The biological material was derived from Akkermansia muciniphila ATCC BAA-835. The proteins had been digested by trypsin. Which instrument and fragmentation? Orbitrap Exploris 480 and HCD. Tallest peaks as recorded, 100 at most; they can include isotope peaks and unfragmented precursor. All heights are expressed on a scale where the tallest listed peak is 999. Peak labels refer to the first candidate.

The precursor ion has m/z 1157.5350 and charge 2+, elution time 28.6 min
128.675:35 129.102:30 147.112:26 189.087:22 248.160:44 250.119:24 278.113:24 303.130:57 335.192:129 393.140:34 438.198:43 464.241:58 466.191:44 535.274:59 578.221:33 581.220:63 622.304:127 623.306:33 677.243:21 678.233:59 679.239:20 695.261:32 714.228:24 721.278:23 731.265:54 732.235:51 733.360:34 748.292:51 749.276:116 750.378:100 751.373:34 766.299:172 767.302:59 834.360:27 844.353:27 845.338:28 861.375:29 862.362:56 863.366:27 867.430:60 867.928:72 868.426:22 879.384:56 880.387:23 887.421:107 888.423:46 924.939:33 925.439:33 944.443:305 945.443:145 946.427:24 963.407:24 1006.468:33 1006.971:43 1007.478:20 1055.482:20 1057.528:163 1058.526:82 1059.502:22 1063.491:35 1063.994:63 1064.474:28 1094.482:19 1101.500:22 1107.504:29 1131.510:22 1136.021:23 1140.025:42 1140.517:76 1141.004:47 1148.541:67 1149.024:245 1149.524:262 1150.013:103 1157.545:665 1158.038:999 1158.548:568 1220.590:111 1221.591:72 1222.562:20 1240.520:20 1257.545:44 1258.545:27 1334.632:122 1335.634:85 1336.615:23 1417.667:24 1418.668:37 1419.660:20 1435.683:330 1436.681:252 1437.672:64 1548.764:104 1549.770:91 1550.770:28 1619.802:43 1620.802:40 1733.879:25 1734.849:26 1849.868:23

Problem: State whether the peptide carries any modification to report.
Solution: None to report.

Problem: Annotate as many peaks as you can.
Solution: 147.112 = y(1) +K, 248.160 = y(2) +T, 335.192 = y(3) +S, 535.274 = y(5) +AE, 622.304 = y(6) +S, 887.421 = y(8) +HQ, 944.443 = y(9) +G, 1057.528 = y(10) +L, 1220.590 = y(11) +Y, 1334.632 = y(12) +N, 1435.683 = y(13) +T, 1548.764 = y(14) +I, 1619.802 = y(15) +A, 867.430 = y(16)(2+) +N, 924.939 = y(17)(2+) +D, 1006.468 = y(18)(2+) +Y, 1063.491 = y(19)(2+) +N, 189.087 = b(2) +TS, 303.130 = b(3) +N, 466.191 = b(4) +Y, 581.220 = b(5) +D, 695.261 = b(6) +N, 766.299 = b(7) +A, 879.384 = b(8) +I, 1094.482 = b(10) +TN, 1257.545 = b(11) +Y, 129.102 = y(1)-18, 1417.667 = y(13)-18, 678.233 = b(6)-17, 748.292 = b(7)-18, 749.276 = b(7)-17, 861.375 = b(8)-18, 862.362 = b(8)-17, 963.407 = b(9)-17, 1240.520 = b(11)-17, 438.198 = a(4), 1149.024 = p-17(2+), 250.119 = int. NY-28, 278.113 = int. NY, 393.140 = int. NYD, 623.306 = y(6) M+1, 679.239 = b(6)-17 M+1, 767.302 = b(7) M+1, 863.366 = b(8)-17 M+1, 867.928 = y(16)(2+) M+1, 868.426 = y(16)(2+) M+2, 880.387 = b(8) M+1, 888.423 = y(8) M+1, 925.439 = y(17)(2+) M+1, 945.443 = y(9) M+1, 1006.971 = y(18)(2+) M+1, 1007.478 = y(18)(2+) M+2, 1058.526 = y(10) M+1, 1063.994 = y(19)(2+) M+1, 1149.524 = p-17(2+) M+1, 1221.591 = y(11) M+1, 1258.545 = b(11) M+1, 1335.634 = y(12) M+1, 1418.668 = y(13)-18 M+1, 1419.660 = y(13)-18 M+2, 1436.681 = y(13) M+1, 1549.770 = y(14) M+1, 1550.770 = y(14) M+2, 1620.802 = y(15) M+1

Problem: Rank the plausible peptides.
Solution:
- TSNYDNAITNYLGHQSAESTK (prob. 99%)

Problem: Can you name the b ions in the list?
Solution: b2, b3, b4, b5, b6, b7, b8, b10 and b11.

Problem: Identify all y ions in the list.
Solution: y1, y2, y3, y5, y6, y8, y9, y10, y11, y12, y13, y14, y15, y16, y17, y18 and y19.

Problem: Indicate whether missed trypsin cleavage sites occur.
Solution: None were missed.